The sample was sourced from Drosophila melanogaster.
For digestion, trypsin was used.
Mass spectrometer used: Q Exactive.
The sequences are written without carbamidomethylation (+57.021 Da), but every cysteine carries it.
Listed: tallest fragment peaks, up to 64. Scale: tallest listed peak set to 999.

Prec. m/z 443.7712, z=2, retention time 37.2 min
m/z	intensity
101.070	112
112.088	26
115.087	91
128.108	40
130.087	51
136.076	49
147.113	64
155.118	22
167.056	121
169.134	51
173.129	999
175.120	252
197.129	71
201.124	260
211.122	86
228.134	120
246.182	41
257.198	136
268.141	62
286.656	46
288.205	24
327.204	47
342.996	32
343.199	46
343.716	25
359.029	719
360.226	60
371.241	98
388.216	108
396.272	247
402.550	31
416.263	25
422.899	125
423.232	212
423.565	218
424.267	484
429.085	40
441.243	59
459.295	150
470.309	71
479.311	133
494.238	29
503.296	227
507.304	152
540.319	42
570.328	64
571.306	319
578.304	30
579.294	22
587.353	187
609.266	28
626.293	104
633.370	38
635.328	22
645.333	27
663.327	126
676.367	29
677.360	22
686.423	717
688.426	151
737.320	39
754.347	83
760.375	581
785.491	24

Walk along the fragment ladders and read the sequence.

Neutral precursor mass: 885.528 Da, from m/z 443.7712 at charge 2+.

From a start of water plus a proton (19.018), the y ions read from the C-terminal end:
y1 147.113: +128.095 = K
y2 246.182: +99.069 = V
y3 360.226: +114.044 = N
y4 459.295: +99.069 = V
y5 587.353: +128.058 = Q
y6 686.423: +99.070 = V
y7 785.491: +99.068 = V
How far from the last y ion to MH+? 101.04 = T

The peptide that matches is TVVQVNVK, with a calculated mass of 885.528 Da.

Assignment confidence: almost certain, 99%
Assigned peaks: 173.129 [a2], 686.423 [y6], 201.124 [b2], 587.353 [y5], 459.295 [y4], 101.070 [Q immonium], 570.328 [y5-17], 147.113 [y1], 360.226 [y3], 130.087 [y1-17], 327.204 [internal-VVQ], 343.199 [y3-17], 246.182 [y2], 343.716 [y6^2+], 785.491 [y7]
Apparently also in the isolation window: ARPVM[+15.9949]PCSQIR [z=3] - 175.120 [y1], 288.205 [y2], 416.263 [y3], 424.267 [b4], 503.296 [y4], 571.306 [b5], 663.327 [y5], 760.375 [y6]